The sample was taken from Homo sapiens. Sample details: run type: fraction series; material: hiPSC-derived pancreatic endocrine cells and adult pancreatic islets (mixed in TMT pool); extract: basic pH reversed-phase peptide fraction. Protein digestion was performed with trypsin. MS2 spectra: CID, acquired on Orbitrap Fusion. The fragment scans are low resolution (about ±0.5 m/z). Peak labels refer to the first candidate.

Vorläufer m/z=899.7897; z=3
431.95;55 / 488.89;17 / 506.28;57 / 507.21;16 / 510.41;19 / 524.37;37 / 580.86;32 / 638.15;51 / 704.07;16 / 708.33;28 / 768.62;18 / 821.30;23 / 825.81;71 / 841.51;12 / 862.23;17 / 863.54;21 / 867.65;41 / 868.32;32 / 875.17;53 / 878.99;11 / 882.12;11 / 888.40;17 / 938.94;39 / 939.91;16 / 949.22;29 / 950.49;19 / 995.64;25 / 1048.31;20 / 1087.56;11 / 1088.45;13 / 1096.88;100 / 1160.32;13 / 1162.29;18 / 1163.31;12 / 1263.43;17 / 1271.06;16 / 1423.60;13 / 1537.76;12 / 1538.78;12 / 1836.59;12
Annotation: {"506.28": "y(4)", "708.33": "y(6)", "821.30": "y(7)", "949.22": "y(8)", "1048.31": "y(9)", "1162.29": "y(10)", "1263.43": "y(11)", "1423.60": "y(12)", "825.81": "y(14)²⁺", "862.23": "b(3)", "431.95": "b(3)²⁺", "524.37": "b(6)²⁺", "1160.32": "b(7)", "580.86": "b(7)²⁺", "638.15": "b(8)²⁺", "768.62": "b(10)²⁺", "875.17": "b(12)²⁺", "938.94": "b(13)²⁺", "995.64": "b(14)²⁺", "1096.88": "b(16)²⁺", "1087.56": "b(16)-H2O²⁺", "488.89": "b(5)²⁺ or y(4)-NH3", "507.21": "y(4) iso1", "1163.31": "y(10) iso1"}
Ranked matches:
#1 [TMT6plex]-K[TMT6plex]C[Carbamidomethyl]N[Deamidated]GGAINC[Carbamidomethyl]TNVQISDSPFR (prob. 0.98)
Formula: C107[13C]8H187N31[15N]2O37S2; Calculated mass: 2696.3416 Da; Precursor mass error: +2.1 ppm; Backbone bonds with an ion: 11 of 19; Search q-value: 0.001; Neutral mass: 2696.347 Da